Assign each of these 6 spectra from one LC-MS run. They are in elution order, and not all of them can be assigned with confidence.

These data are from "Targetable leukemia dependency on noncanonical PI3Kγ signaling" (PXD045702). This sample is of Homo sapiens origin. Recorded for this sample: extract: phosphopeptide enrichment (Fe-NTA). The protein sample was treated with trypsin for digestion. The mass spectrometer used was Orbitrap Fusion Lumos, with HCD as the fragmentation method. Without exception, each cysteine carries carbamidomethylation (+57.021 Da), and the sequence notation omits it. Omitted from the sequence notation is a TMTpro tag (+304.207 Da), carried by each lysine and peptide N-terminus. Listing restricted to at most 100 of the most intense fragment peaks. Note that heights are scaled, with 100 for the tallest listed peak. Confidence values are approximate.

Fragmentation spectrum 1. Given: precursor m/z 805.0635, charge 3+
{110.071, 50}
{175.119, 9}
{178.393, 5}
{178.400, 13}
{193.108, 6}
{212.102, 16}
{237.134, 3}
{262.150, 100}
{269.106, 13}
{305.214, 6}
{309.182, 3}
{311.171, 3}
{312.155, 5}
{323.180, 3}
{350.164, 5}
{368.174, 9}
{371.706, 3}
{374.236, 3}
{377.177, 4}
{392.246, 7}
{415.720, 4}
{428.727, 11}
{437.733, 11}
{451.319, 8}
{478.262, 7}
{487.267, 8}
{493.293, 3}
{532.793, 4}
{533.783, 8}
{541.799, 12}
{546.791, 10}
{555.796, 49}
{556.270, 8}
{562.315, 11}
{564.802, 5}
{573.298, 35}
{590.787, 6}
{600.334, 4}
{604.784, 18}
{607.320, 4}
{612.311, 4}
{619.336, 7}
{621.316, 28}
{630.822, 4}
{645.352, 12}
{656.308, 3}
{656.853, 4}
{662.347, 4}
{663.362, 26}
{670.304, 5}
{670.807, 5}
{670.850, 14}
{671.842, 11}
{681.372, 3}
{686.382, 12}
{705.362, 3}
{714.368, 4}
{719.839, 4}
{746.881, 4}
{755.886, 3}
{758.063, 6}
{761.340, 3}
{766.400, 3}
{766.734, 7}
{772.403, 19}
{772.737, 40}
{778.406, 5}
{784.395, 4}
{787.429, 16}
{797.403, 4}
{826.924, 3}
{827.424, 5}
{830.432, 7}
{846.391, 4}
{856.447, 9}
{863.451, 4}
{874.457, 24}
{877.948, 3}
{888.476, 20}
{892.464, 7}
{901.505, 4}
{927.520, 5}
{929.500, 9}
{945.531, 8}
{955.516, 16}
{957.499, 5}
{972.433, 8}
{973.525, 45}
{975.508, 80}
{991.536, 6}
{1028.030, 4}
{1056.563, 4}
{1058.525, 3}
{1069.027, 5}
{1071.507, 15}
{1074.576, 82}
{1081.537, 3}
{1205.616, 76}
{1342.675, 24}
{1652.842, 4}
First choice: STS[+79.9663]TPNVHMVSTTLPVDSR 0.75; or STST[+79.9663]PNVHMVSTTLPVDSR 0.20
Protein match: RAF proto-oncogene serine/threonine-protein kinase (RAF1, P04049)
Observed mass: 2412.169 Da
Peak assignments, taking the likeliest candidate:
- y1+, 175.119
- y2+, 262.150
- y3+, 377.177
- y5+, 573.298
- y6+, 686.382
- y7+, 787.429
- y8+, 888.476
- y9+, 975.508
- y10+, 1074.576
- y11+, 1205.616
- y12+, 1342.675
- y12++, 671.842
- y15+, 1652.842
- y15++, 826.924
- b1+, 392.246
- b2+, 493.293
- b4+, 761.340
- b6+, 972.433
- b7+, 1071.507
- b8++, 604.784
- b9++, 670.304
- b10++, 719.839
- y5-NH3+, 556.270
- y9-H2O+, 957.499
- y10-H2O+, 1056.563
- b3-H3PO4+, 562.315
- b4-H3PO4+, 663.362
- b6-H3PO4+, 874.457
- b7-H3PO4+, 973.525
- b8-H3PO4++, 555.796
- b9-H3PO4++, 621.316
- b10-H3PO4++, 670.850
- b11-H3PO4++, 714.368
- precursor-H3PO4+++, 772.403
- PN internal, 212.102
- VH internal, 237.134
- HM internal, 269.106
- PNV internal, 311.171
- PVD internal, 312.155
- VHM internal, 368.174
- imm H, 110.071
- tag ion, 305.214
- b9++ 13C, 670.807
- precursor-H3PO4+++ 13C, 772.737
- y15++ 13C, 827.424

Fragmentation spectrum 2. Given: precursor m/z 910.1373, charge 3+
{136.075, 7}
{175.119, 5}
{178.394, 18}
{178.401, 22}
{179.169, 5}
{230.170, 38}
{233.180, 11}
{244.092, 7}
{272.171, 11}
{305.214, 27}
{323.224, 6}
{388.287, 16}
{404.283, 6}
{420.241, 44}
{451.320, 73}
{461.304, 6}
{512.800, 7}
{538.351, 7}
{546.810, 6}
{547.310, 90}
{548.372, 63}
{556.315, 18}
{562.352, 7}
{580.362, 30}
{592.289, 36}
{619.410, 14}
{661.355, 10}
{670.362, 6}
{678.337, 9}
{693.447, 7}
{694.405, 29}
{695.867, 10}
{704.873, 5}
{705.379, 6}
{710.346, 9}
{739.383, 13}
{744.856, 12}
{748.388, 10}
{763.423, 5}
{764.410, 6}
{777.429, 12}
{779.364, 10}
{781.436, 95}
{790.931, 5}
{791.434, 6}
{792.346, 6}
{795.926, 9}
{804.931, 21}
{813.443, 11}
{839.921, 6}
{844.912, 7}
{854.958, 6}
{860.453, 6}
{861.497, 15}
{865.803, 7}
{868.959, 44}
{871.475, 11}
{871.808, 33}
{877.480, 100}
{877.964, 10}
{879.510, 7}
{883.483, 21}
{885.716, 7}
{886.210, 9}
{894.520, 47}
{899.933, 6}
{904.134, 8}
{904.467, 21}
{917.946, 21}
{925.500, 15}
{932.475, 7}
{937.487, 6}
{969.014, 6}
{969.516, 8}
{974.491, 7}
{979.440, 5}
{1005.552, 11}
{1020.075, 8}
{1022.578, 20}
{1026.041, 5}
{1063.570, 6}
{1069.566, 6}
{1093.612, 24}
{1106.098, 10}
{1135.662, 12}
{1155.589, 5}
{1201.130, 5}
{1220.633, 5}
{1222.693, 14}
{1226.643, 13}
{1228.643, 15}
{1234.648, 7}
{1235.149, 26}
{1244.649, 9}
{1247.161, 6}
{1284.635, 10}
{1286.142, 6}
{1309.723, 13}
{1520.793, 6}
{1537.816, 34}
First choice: DGDKS[+79.9663]PMSSLQISNEK 0.99
Protein match: Death domain-associated protein 6 (DAXX, Q9UER7)
Observed mass: 2727.390 Da
Peak assignments:
- y1+, 451.320
- y2+, 580.362
- y3+, 694.405
- y4+, 781.436
- y5+, 894.520
- y6+, 1022.578
- y7+, 1135.662
- y8+, 1222.693
- y9+, 1309.723
- y11+, 1537.816
- b1+, 420.241
- b3+, 592.289
- b4++, 512.800
- b7++, 710.346
- b11++, 917.946
- b12++, 974.491
- y2-H2O+, 562.352
- y4-H2O+, 763.423
- y4-NH3+, 764.410
- y6-NH3+, 1005.552
- y11-NH3+, 1520.793
- y13-H3PO4++, 1020.075
- y15-H3PO4++, 1106.098
- b5-H3PO4+, 1093.612
- b5-H3PO4++, 547.310
- b7-H3PO4++, 661.355
- b8-H3PO4++, 704.873
- b8-H2O++, 744.856
- b9-H3PO4++, 748.388
- b10-H3PO4++, 804.931
- b10-H2O++, 844.912
- b11-H3PO4++, 868.959
- b12-H3PO4++, 925.500
- b13-H3PO4++, 969.014
- b14-H3PO4++, 1026.041
- precursor-H3PO4+++, 877.480
- precursor-H2O+++, 904.134
- precursor-NH3+++, 904.467
- NE internal, 244.092
- tag ion, 305.214
- b8-H3PO4++ 13C, 705.379
- b13-H3PO4++ 13C, 969.516

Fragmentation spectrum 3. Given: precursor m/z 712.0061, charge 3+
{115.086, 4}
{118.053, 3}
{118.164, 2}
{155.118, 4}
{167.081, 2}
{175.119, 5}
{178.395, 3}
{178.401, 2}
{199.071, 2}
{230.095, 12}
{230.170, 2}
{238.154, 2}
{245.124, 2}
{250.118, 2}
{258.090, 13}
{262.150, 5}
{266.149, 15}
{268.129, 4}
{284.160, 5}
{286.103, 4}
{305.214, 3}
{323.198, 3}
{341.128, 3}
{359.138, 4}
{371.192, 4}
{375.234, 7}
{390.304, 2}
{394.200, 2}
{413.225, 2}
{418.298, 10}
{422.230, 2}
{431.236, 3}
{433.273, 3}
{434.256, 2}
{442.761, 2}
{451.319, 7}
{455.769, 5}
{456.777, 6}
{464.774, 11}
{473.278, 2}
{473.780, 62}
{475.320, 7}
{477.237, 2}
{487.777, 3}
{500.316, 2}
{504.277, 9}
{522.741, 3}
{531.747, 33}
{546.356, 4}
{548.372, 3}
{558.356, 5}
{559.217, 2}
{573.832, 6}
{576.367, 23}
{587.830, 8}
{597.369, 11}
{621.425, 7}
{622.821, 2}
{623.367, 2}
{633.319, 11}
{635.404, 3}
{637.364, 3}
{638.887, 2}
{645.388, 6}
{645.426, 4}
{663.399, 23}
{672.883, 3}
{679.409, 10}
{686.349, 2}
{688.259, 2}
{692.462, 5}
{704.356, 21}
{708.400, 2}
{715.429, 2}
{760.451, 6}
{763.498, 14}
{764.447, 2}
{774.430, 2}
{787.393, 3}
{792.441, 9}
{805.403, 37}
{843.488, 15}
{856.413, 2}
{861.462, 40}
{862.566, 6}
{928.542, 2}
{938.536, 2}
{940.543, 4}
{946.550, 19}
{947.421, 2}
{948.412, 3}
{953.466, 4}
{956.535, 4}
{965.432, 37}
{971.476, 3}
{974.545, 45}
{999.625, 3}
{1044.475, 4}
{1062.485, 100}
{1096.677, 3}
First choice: LGTSES[+79.9663]LPCTAEELSR 0.99
Protein match: Serine/threonine-protein kinase D2 (PRKD2, Q9BZL6)
Observed mass: 2132.996 Da
Peak assignments:
- y1+, 175.119
- y2+, 262.150
- y3+, 375.234
- y4+, 504.277
- y5+, 633.319
- y6+, 704.356
- y7+, 805.403
- y8+, 965.432
- y9+, 1062.485
- y9++, 531.747
- b1+, 418.298
- b2+, 475.320
- b3+, 576.367
- b4+, 663.399
- b5+, 792.441
- y2-NH3+, 245.124
- y6-H2O+, 686.349
- y7-H2O+, 787.393
- y7-H2O++, 394.200
- y8-H2O+, 947.421
- y8-NH3+, 948.412
- y9-H2O+, 1044.475
- y9-H2O++, 522.741
- b3-H2O+, 558.356
- b4-H2O+, 645.388
- b5-H2O+, 774.430
- b6-H3PO4+, 861.462
- b7-H3PO4+, 974.545
- a1+, 390.304
- a3+, 548.372
- a4+, 635.404
- a5+, 764.447
- PC-CO internal, 230.095
- PC internal, 258.090
- PCT-H2O internal, 341.128
- PCT internal, 359.138
- PCTAE internal, 559.217
- PCTAEE internal, 688.259
- tag ion, 305.214

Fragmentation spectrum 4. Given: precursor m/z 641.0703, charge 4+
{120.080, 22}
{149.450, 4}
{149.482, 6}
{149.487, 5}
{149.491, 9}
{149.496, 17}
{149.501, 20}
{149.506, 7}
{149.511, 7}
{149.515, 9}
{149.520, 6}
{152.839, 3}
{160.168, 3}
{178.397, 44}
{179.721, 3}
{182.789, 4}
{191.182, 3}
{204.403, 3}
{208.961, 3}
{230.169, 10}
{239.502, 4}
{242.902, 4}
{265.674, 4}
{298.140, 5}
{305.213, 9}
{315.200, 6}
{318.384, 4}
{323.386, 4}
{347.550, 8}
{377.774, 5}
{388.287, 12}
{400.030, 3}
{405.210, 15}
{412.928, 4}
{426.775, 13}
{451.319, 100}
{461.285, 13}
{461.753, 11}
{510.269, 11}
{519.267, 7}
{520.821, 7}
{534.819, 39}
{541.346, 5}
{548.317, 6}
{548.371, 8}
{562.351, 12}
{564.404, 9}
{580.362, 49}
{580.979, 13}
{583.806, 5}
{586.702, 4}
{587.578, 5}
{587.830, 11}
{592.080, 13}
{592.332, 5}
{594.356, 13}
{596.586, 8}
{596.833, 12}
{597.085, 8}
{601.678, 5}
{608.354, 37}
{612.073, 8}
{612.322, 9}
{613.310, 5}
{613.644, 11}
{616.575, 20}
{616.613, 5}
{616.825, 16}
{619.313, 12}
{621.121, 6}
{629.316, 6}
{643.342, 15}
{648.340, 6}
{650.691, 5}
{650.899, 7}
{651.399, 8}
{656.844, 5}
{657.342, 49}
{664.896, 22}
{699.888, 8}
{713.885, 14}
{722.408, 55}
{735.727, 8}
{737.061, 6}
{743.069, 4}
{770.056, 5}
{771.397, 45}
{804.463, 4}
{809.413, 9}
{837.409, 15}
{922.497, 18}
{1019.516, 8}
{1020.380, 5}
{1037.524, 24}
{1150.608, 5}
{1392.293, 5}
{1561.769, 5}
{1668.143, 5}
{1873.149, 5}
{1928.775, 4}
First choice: KDS[+79.9663]FFLDLS[+79.9663]CEK 0.99
Protein match: Nuclear valosin-containing protein-like (NVL, O15381)
Observed mass: 2560.252 Da
Peak assignments:
- y1+, 451.319
- y2+, 580.362
- b2++, 426.775
- b3++, 510.269
- b4++, 583.806
- b5++, 657.342
- b6++, 713.885
- b7++, 771.397
- y2-H2O+, 562.351
- y4-H3PO4+, 809.413
- y4-H3PO4++, 405.210
- y5-H3PO4+, 922.497
- y5-H3PO4++, 461.753
- y6-H3PO4+, 1037.524
- y6-H3PO4++, 519.267
- y7-H3PO4+, 1150.608
- b3-H3PO4++, 461.285
- b4-H3PO4++, 534.819
- b5-H3PO4++, 608.354
- b5-H2O++, 648.340
- b6-H3PO4++, 664.896
- b7-H3PO4++, 722.408
- precursor-H3PO4++++, 616.575
- imm F, 120.080
- tag ion, 305.213
- precursor-H3PO4++++ 13C, 616.825

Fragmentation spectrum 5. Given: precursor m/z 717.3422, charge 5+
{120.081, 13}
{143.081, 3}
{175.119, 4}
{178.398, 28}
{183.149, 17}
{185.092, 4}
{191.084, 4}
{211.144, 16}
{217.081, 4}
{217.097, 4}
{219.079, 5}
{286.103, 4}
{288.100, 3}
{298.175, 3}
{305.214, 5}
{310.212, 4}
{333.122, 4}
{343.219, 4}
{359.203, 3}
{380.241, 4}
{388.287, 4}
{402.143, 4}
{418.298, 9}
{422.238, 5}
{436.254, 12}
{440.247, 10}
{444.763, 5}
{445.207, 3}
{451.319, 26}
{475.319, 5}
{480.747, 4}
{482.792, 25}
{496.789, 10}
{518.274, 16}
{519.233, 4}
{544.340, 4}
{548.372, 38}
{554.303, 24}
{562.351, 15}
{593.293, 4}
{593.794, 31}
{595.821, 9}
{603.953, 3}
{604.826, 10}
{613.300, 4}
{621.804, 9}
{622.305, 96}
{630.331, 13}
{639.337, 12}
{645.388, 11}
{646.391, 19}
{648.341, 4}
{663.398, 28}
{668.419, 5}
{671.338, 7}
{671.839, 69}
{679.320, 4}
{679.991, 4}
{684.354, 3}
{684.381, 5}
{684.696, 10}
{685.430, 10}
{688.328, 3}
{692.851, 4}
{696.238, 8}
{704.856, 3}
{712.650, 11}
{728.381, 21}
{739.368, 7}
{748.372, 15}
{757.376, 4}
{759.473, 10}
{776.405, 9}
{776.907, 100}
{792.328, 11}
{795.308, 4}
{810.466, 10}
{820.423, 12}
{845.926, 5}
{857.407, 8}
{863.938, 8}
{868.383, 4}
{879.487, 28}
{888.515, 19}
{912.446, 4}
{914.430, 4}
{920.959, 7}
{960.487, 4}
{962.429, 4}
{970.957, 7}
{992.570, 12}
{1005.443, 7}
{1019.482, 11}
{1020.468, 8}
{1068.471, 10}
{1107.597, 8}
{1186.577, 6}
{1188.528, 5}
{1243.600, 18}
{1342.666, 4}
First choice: LGSTFS[+79.9663]LDTSMSMNSSPLVGPECDHPK 0.99
Protein match: E3 ubiquitin-protein ligase CBL (CBL, P22681)
Observed mass: 3581.675 Da
Peak assignments:
- y1+, 451.319
- y2+, 548.372
- y3+, 685.430
- y3++, 343.219
- y5+, 960.487
- y5++, 480.747
- y7+, 1186.577
- y7++, 593.794
- y8+, 1243.600
- y8++, 622.305
- y9+, 1342.666
- y9++, 671.839
- y10++, 728.381
- y11++, 776.907
- y11+++, 518.274
- y12++, 820.423
- y13++, 863.938
- y14++, 920.959
- b1+, 418.298
- b2+, 475.319
- b3+, 562.351
- b4+, 663.398
- b5+, 810.466
- y8-H2O++, 613.300
- y14-NH3++, 912.446
- b3-H2O+, 544.340
- b4-H2O+, 645.388
- b6-H3PO4+, 879.487
- b7-H3PO4+, 992.570
- b8-H3PO4+, 1107.597
- PL-CO internal, 183.149
- SP internal, 185.092
- SM-CO internal, 191.084
- PL internal, 211.144
- DT internal, 217.081
- SM internal, 219.079
- SPL internal, 298.175
- PLV internal, 310.212
- SMN internal, 333.122
- imm F, 120.081
- tag ion, 305.214

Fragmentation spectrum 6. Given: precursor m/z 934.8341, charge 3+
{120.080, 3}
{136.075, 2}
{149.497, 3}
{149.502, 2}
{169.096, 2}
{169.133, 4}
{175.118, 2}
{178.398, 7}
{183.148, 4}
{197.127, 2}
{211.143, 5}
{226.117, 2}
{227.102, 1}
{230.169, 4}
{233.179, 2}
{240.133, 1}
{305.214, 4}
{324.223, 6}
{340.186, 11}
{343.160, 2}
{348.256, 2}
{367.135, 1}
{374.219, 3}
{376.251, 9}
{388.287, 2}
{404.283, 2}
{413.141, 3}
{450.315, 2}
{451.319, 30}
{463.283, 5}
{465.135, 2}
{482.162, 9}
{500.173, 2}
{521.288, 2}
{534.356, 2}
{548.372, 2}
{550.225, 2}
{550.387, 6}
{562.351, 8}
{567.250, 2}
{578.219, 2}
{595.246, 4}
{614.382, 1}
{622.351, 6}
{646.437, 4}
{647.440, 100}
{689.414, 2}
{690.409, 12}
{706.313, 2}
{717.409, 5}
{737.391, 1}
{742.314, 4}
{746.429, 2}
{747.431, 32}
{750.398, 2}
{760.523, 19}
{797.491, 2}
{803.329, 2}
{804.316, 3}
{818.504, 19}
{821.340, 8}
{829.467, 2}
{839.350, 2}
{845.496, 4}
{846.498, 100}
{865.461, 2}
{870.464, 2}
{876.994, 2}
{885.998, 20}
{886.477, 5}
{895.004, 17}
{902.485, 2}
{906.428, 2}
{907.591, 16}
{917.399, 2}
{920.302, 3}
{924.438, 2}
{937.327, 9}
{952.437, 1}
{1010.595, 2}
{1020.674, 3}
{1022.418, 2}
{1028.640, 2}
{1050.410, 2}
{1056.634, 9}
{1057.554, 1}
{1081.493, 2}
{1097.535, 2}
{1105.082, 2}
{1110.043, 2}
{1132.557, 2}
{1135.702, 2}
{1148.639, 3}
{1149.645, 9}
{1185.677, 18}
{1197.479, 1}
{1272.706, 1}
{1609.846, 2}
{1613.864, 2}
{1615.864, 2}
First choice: ASVQGVPLESS[+79.9663]NNDIFLPVK 0.90; or ASVQGVPLES[+79.9663]SNNDIFLPVK 0.05
Protein match: Mis18-binding protein 1 (MIS18BP1, Q6P0N0)
Observed mass: 2801.480 Da
Peak assignments, taking the likeliest candidate:
- y1+, 451.319
- y2+, 550.387
- y3+, 647.440
- y3++, 324.223
- y4+, 760.523
- y5+, 907.591
- y6+, 1020.674
- y7+, 1135.702
- b1+, 376.251
- b2+, 463.283
- b3+, 562.351
- b4+, 690.409
- b5+, 747.431
- b6+, 846.498
- b8+, 1056.634
- b9+, 1185.677
- b10+, 1272.706
- b6-NH3+, 829.467
- a1+, 348.256
- a3+, 534.356
- a6+, 818.504
- a8+, 1028.640
- VP-CO internal, 169.133
- PL-CO internal, 183.148
- VP internal, 197.127
- PL internal, 211.143
- PLE internal, 340.186
- NDI internal, 343.160
- imm F, 120.080
- tag ion, 305.214